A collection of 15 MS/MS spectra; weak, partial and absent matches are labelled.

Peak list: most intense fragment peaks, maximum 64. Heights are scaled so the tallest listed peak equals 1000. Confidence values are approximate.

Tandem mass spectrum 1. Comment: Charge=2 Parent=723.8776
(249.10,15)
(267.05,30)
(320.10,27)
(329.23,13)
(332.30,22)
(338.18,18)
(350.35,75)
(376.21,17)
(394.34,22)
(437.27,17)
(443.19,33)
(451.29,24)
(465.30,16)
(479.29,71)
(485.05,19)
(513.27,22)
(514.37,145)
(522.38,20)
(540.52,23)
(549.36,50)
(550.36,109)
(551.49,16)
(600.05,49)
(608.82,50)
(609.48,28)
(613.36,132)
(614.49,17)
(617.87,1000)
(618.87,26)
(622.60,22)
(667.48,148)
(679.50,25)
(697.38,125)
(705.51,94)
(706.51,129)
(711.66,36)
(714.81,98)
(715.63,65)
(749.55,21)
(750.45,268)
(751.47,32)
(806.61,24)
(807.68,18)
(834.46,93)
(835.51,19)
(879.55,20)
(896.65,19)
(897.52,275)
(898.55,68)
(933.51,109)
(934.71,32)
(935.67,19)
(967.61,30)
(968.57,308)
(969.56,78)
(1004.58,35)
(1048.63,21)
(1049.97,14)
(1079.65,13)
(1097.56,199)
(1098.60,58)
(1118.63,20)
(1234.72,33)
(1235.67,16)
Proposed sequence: IVHEAFHVANSGR(+10)
Confidence: very strong
Peak identities: y11²⁺ (617.87), y9 (968.57), y8 (897.52), y7 (750.45), y10 (1097.56), y12²⁺ (667.48), y5 (514.37), y6 (613.36), b6 (697.38), b8 (933.51), b5 (550.36), prec-H2O²⁺ (714.81), b7 (834.46), y9 M+1 (969.56), b3 (350.35), b4 (479.29), y8 M+1 (898.55), y10 M+1 (1098.60), y11-H2O²⁺ (608.82), y10²⁺ (549.36), b9 (1004.58), y4 (443.19), y7 M+1 (751.47), b8 M+1 (934.71), b6-H2O (679.50), a4 (451.29), b3-H2O (332.30), b10 (1118.63), b7 M+1 (835.51), y6 M+1 (614.49), b5 M+1 (551.49), y3 (329.23)

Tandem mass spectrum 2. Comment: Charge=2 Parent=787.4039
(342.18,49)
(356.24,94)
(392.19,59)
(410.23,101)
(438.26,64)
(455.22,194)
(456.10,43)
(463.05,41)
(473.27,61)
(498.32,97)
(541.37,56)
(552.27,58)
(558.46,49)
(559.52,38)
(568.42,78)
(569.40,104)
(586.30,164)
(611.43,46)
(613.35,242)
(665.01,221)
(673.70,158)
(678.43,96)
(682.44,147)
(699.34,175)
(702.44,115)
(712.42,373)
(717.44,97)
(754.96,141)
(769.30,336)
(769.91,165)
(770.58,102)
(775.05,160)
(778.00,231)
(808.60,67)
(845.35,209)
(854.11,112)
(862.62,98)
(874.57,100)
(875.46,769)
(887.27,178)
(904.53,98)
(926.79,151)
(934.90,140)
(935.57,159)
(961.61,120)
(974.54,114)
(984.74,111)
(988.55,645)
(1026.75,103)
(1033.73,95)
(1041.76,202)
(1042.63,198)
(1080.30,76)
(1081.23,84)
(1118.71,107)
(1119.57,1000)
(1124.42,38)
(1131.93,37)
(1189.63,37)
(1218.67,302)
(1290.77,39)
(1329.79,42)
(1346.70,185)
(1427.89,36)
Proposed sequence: LNQVMLYVDDVEK(+8)
Confidence: very strong
Peak identities: y9 (1119.57), y7 (875.46), y8 (988.55), y6 (712.42), y10 (1218.67), y5 (613.35), y11-H2O²⁺ (665.01), b4 (455.22), y11 (1346.70), b6 (699.34), b5 (586.30), b6-NH3 (682.44), b8 (961.61), b5-NH3 (569.40), b7 (862.62), y4 (498.32), b3 (356.24), b5-H2O (568.42), a5 (558.46), b4 M+1 (456.10), y11-NH3 (1329.79), b11 (1290.77)

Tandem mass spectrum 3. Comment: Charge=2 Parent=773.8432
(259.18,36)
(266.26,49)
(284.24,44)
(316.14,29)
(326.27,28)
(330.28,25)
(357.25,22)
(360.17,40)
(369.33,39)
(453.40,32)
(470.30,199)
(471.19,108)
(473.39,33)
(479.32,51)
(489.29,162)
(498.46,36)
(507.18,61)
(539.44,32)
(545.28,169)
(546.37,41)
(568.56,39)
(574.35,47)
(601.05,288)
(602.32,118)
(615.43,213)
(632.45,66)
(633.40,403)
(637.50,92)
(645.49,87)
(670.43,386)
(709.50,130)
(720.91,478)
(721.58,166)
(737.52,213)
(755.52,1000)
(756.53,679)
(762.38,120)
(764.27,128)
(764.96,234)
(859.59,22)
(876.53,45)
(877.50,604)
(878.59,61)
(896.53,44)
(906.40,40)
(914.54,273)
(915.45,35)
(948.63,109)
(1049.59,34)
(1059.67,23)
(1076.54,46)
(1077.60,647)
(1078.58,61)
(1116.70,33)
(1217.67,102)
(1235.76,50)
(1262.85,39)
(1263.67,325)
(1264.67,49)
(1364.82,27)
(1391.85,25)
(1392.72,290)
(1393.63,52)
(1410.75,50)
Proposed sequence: YR(+10)TSDEDAEWEK(+8)
Confidence: very strong
Peak identities: b9 (1077.60), b7 (877.50), b5 (633.40), y5 (670.43), b10 (1263.67), b11 (1392.72), y7 (914.54), prec-H2O²⁺ (764.96), b5-H2O (615.43), y3 (470.30), b6 (762.38), b8 (948.63), y10 (1217.67), b7 M+1 (878.59), b9 M+1 (1078.58), b11 M+1 (1393.63), y2-H2O (266.26), b10 M+1 (1264.67), y2 (284.24), y7-H2O (896.53), y7 M+1 (915.45), a9 (1049.59), y9 (1116.70), y3-NH3 (453.40), b2 (330.28), b9-H2O (1059.67), b7-H2O (859.59)

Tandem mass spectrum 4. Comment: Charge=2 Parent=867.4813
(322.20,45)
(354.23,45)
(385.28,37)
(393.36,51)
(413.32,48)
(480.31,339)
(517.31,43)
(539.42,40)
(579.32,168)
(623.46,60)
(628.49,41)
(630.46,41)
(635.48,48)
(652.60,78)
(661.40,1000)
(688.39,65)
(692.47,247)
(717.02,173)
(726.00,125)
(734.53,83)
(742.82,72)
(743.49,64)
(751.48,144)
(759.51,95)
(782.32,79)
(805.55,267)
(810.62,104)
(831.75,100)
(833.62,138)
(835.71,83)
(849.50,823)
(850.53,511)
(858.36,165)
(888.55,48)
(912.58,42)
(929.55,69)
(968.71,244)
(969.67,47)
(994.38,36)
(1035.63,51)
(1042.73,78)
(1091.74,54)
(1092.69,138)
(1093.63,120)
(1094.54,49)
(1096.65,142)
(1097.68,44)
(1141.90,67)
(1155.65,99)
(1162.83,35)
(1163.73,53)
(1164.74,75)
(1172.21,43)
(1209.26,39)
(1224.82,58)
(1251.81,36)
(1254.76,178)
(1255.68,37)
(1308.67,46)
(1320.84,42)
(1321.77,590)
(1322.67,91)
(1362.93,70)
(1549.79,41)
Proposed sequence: LGLEPQQYILVSAHR(+10)
Confidence: very strong
Peak identities: y11²⁺ (661.40), y11 (1321.77), y4 (480.31), y7 (805.55), y6 (692.47), y8 (968.71), b11 (1254.76), y12-H2O²⁺ (717.02), y5 (579.32), prec-H2O²⁺ (858.36), y9 (1096.65), y12²⁺ (726.00), b10 (1155.65), y11 M+1 (1322.67), b9 (1042.73), b8 (929.55), y10 (1224.82), y3 (393.36), b4 (413.32), y8 M+1 (969.67), y2 (322.20), y9 M+1 (1097.68), b8-NH3 (912.58), b14 (1549.79), a4 (385.28), b11 M+1 (1255.68)

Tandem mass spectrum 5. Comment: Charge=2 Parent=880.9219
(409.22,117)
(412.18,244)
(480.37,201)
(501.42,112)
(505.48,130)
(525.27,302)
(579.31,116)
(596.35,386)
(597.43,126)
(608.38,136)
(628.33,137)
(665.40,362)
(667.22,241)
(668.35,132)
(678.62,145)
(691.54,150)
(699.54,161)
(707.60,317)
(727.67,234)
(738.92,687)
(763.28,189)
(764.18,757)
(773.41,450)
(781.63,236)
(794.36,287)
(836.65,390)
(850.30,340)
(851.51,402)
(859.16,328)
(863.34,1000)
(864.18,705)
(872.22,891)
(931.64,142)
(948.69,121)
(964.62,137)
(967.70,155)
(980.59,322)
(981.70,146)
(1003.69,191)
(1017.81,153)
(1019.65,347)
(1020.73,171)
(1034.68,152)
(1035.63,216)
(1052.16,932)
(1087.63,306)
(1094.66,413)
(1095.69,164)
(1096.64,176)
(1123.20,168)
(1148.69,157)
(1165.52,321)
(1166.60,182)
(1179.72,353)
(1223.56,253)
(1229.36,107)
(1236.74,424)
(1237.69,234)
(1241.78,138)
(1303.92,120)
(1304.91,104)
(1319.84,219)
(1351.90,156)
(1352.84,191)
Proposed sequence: (+26)-AQGEIAANWEGQAFSR
Confidence: strong
Peak identities: prec-H2O²⁺ (872.22), y11 (1236.74), y9 (1094.66), b6 (596.35), y6 (665.40), y8 (980.59), y10 (1165.52), b5 (525.27), y7 (794.36), b4 (412.18), b7 (667.22), y11 M+1 (1237.69), y4 (480.37), b13 (1352.84), b8-H2O (763.28), y10 M+1 (1166.60), b10 (1096.64), y9 M+1 (1095.69), b9 (967.70), y8 M+1 (981.70), y5 (608.38), b7 M+1 (668.35), b6 M+1 (597.43), y3 (409.22), b6-NH3 (579.31)

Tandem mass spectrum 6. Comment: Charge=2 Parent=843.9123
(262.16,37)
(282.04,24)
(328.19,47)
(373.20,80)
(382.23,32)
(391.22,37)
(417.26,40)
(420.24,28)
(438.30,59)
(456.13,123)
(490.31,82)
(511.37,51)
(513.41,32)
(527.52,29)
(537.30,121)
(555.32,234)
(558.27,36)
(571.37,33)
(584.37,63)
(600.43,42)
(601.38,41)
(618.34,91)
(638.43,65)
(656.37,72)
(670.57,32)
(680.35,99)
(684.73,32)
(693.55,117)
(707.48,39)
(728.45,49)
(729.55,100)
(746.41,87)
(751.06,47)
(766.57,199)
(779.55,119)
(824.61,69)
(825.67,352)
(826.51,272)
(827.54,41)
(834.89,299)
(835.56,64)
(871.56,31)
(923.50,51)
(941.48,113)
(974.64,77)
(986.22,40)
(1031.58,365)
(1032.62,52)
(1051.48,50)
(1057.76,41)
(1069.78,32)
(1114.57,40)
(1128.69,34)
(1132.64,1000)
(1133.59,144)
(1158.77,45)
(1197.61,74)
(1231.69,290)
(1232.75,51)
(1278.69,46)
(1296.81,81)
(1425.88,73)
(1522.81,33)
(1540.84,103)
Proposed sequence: (+26)-EGDKVTGEVQQVEDK
Confidence: moderate
Peak identities: y10 (1132.64), y9 (1031.58), prec-H2O²⁺ (834.89), y11 (1231.69), b5 (555.32), y14²⁺ (766.57), y10 M+1 (1133.59), b4 (456.13), b5-H2O (537.30), b9 (941.48), b14 (1540.84), y12²⁺ (680.35), y5 (618.34), y6 (746.41), y4 (490.31), b12 (1296.81), y3-H2O (373.20), y8 (974.64), b11 (1197.61), b13 (1425.88), b6 (656.37), b6-H2O (638.43), b4-H2O (438.30), y9 M+1 (1032.62), y11 M+1 (1232.75), b9-H2O (923.50), b10-H2O (1051.48), y6-H2O (728.45), b3 (328.19), b12-H2O (1278.69), y5-H2O (600.43), y10-H2O (1114.57), y2 (262.16), y3 (391.22), b14-H2O (1522.81)

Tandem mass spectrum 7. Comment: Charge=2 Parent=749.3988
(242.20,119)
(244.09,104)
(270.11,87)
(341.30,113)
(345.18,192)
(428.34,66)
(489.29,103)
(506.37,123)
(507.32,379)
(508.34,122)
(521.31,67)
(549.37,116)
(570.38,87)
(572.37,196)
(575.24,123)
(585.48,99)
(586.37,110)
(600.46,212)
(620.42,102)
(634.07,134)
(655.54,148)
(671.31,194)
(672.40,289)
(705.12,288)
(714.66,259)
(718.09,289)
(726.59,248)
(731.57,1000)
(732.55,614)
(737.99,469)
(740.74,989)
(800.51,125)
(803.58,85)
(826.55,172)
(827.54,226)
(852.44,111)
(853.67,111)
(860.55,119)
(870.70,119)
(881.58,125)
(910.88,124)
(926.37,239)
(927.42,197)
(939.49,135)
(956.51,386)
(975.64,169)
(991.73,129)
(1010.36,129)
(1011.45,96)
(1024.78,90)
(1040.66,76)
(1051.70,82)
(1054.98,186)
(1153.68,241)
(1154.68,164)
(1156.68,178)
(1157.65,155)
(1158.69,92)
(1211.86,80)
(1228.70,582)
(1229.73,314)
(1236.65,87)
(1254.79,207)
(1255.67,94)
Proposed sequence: (cam)-VLADNQEVNLTPK
Confidence: moderate
Peak identities: prec-H2O²⁺ (740.74), y11 (1228.70), y11 M+1 (1229.73), b10 (1153.68), b8 (926.37), b7 (827.54), b11 (1254.79), y5 (572.37), y6 or y12²⁺ (671.31), y3 (345.18), b10 M+1 (1154.68), y7 (800.51), a2 (242.20), b3 (341.30), y2 (244.09), b11 M+1 (1255.67), b11-H2O (1236.65), b2 (270.11), b5 (570.38), y11-NH3 (1211.86), b9 (1040.66), a4 (428.34)

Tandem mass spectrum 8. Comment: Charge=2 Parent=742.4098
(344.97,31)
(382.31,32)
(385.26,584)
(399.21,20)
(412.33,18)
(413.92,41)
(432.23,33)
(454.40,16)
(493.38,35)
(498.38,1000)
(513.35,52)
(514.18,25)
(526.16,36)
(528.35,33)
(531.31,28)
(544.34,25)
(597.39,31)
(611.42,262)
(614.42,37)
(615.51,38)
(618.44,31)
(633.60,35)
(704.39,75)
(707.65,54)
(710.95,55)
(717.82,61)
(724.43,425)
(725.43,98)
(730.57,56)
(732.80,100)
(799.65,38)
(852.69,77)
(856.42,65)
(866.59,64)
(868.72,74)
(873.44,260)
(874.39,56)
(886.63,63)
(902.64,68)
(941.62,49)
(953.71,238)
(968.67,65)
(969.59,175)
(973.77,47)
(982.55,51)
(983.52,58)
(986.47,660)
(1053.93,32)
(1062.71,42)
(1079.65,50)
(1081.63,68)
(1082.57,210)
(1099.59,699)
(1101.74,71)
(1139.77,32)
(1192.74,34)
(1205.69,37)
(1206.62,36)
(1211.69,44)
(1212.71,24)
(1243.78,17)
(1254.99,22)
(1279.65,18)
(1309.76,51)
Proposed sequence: (cam)-GDDSVTQLILPIR
Confidence: weak
Could also be: GD(cam)DSVTQLILPIR - very weak
Peak identities (top candidate): y4 (498.38), b10 (1099.59), b9 (986.47), y3 (385.26), y6 (724.43), y5 (611.42), b8 (873.44), y8 (953.71), b10-NH3 (1082.57), b9-NH3 (969.59), y6 M+1 (725.43), y7 (852.69), b10-H2O (1081.63), b8-NH3 (856.42), b8 M+1 (874.39), b5-H2O (513.35), b12 (1309.76), b4 (432.23), y10 (1139.77), b5 (531.31)

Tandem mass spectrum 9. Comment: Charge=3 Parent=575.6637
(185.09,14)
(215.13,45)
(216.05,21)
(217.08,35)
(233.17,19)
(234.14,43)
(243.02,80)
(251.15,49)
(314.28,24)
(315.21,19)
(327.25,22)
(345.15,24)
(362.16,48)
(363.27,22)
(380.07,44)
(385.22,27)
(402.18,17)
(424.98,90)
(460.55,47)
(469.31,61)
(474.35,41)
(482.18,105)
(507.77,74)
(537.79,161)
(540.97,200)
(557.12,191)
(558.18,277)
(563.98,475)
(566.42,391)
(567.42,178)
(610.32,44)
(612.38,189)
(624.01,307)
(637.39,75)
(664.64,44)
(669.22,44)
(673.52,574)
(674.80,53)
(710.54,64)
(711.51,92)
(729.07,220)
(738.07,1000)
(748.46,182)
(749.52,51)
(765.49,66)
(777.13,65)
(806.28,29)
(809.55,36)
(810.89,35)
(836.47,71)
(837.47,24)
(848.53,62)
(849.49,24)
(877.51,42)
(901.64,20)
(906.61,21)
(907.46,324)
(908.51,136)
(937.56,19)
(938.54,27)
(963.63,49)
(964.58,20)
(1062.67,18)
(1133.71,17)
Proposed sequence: NK(+8)EVLAVDHVNLSIR(+10)
Confidence: very strong
Peak identities: y13²⁺ (738.07), y12²⁺ (673.52), y11²⁺ (624.01), y10-H2O²⁺ (558.18), y13-H2O²⁺ (729.07), b10²⁺ (557.12), y5 (612.38), y14³⁺ (537.79), y8²⁺ (482.18), y6 (711.51), y7²⁺ (424.98), b9²⁺ (507.77), y7 (848.53), y8 (963.63), b2 (251.15), b3-H2O (362.16), b3 (380.07), b2-NH3 (234.14), b8 (877.51), y3 (385.22), y7 M+1 (849.49), y8 M+1 (964.58), y9 (1062.67), y10 (1133.71), y1 (185.09)

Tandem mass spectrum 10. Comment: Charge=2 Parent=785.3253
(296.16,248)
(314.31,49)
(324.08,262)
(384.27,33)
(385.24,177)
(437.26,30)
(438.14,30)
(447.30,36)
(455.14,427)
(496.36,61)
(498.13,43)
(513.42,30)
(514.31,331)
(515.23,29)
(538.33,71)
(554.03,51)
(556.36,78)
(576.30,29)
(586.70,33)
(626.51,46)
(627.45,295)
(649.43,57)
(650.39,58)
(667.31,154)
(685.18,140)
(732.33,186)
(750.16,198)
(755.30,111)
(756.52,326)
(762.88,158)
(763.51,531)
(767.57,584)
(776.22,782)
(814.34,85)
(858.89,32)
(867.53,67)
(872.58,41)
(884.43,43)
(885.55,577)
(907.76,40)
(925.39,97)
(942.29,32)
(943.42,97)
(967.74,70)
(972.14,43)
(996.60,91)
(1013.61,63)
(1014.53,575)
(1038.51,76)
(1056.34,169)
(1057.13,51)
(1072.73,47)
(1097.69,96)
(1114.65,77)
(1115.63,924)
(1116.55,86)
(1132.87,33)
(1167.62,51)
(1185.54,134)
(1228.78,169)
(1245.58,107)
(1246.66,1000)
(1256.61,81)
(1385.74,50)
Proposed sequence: C(cam)YMTEEELEAER(+10)
Confidence: very strong
Peak identities: y10 (1246.66), y9 (1115.63), prec-H2O²⁺ (776.22), y7 (885.55), y8 (1014.53), b3 (455.14), y4 (514.31), y6 (756.52), y5 (627.45), b2 (324.08), a2 (296.16), y3 (385.24), b8 (1056.34), b5-H2O (667.31), b5 (685.18), b9 (1185.54), b7-H2O (925.39), b7 (943.42), y8-H2O (996.60), y9 M+1 (1116.55), b6 (814.34), b10 (1256.61), b4 (556.36), b8-H2O (1038.51), b4-H2O (538.33), y7-H2O (867.53), y4-H2O (496.36), b9-H2O (1167.62), b11 (1385.74), y2 (314.31), b3-H2O (437.26), y4 M+1 (515.23)

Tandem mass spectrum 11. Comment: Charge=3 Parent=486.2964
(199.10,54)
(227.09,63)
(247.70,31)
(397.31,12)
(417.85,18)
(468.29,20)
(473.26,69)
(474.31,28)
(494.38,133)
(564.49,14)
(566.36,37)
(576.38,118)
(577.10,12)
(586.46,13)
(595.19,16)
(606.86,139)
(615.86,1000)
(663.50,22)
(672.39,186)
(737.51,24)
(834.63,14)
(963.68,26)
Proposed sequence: ILVR(+10)PSGTEPLVR(+10)
Confidence: very strong
Peak identities: y11²⁺ (615.86), y12²⁺ (672.39), y11-H2O²⁺ (606.86), y4 (494.38), b9-H2O²⁺ (473.26), b2 (227.09), y10²⁺ (566.36), y4²⁺ (247.70), b9 (963.68), y12-H2O²⁺ (663.50), b8 (834.63), y3 (397.31)

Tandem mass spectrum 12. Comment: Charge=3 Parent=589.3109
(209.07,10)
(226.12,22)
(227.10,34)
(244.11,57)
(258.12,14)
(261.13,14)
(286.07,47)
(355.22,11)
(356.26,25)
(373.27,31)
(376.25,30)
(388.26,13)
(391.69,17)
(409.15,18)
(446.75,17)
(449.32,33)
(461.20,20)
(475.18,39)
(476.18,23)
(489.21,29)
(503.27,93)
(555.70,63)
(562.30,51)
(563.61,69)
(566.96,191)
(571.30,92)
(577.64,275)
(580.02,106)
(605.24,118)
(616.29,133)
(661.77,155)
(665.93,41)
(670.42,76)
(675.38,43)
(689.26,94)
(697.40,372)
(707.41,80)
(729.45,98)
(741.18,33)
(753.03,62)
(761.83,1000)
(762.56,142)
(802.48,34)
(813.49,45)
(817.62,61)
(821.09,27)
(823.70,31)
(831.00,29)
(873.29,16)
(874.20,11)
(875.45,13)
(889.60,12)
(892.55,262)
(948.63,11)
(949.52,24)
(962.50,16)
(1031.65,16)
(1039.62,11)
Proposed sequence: DQEALVAYLEEVK(+8)DK(+8)
Confidence: strong
Peak identities: y13²⁺ (761.83), y12²⁺ (697.40), b10²⁺ (566.96), y11²⁺ (661.77), y5-H2O (616.29), y10²⁺ (605.24), b2 (244.11), b2-NH3 (227.10), b3 (373.27), b2-H2O (226.12), y8 (1039.62)

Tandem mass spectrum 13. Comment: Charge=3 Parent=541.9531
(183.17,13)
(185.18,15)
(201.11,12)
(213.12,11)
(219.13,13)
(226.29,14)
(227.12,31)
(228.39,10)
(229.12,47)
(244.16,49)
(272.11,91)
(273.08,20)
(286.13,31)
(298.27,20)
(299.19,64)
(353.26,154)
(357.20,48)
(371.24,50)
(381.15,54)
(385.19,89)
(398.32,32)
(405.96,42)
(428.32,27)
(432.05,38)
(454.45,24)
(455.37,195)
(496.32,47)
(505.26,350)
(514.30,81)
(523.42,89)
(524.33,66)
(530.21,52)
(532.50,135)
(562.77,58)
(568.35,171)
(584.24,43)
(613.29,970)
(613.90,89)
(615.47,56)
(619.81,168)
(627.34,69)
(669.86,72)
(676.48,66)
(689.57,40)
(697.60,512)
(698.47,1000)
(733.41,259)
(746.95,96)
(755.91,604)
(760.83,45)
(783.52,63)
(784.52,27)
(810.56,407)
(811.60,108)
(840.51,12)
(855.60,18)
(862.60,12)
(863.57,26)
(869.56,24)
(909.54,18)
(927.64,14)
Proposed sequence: IDGITDLR(+10)DETSLR(+10)
Confidence: very strong
Peak identities: y12²⁺ (698.47), y10²⁺ (613.29), y13²⁺ (755.91), y8²⁺ or b9²⁺ (505.26), y13-H2O²⁺ (746.95), y3 (385.19), y11²⁺ (669.86), y9²⁺ (562.77), b4-H2O (381.15), b2 (229.12), b3 (286.13)

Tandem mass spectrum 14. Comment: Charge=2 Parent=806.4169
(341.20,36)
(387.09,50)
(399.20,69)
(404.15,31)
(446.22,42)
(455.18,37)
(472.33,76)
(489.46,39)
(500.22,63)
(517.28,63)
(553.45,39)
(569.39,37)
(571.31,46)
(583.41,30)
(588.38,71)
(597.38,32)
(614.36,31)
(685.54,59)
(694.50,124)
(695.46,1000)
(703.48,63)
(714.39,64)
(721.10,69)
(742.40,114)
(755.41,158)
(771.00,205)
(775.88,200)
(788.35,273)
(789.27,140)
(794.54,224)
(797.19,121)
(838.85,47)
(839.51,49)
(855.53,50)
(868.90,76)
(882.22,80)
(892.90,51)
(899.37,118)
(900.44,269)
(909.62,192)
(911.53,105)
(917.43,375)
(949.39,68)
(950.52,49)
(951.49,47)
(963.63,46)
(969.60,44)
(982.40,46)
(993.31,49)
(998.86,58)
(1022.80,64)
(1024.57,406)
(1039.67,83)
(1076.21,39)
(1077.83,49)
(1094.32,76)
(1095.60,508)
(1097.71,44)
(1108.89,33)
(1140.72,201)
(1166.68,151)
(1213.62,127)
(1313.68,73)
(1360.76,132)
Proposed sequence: ALNFAADDVPAQFPK(+8)
Confidence: very strong
Peak identities: y6 (695.46), y10 (1095.60), y9 (1024.57), b9 (917.43), b9-NH3 (900.44), y7 (794.54), y14²⁺ (771.00), y8 (909.62), y11 (1166.68), b13 (1360.76), b12 (1213.62), b9-H2O (899.37), y12 (1313.68), b6 (588.38), y3 (399.20), y13²⁺ (714.39), b5-NH3 (500.22), b5 (517.28), b7 (703.48), b7-H2O (685.54), b6-NH3 (571.31), b4 (446.22), a5 (489.46)

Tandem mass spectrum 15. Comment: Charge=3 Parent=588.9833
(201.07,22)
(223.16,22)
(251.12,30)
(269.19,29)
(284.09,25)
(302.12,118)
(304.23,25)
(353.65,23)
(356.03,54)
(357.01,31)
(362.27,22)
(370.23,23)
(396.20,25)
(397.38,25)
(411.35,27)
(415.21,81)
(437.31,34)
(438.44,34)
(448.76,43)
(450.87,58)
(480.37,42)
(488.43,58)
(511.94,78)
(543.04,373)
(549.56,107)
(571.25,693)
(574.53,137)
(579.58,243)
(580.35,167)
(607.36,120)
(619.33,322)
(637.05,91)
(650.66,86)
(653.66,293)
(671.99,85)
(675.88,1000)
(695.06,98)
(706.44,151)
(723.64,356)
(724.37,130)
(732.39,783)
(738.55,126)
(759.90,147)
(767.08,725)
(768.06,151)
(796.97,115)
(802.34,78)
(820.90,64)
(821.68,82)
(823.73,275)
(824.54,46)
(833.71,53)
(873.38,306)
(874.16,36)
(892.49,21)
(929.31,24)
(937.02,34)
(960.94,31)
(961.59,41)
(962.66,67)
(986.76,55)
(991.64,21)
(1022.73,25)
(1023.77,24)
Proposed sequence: DGEIIDFSAGK(+8)GEAVLK(+8)
Confidence: very strong
Peak identities: y13²⁺ (675.88), y14²⁺ (732.39), b11²⁺ (571.25), y14-H2O²⁺ (723.64), y12²⁺ (619.33), y6-NH3 (607.36), b3 (302.12), y15²⁺ or b16-H2O²⁺ (796.97), b4 (415.21), y10²⁺ (488.43), y4 (438.44)

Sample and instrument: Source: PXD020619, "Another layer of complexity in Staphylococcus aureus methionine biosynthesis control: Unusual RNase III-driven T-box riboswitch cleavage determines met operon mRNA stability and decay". The biological source of the sample is Staphylococcus aureus subsp. aureus str. Newman. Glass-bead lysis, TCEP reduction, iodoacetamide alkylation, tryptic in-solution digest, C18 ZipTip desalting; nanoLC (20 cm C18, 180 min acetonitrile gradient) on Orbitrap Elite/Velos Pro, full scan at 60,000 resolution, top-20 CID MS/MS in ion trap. The digestion used trypsin. Fragments were measured at unit resolution, so match them within 0.5 m/z.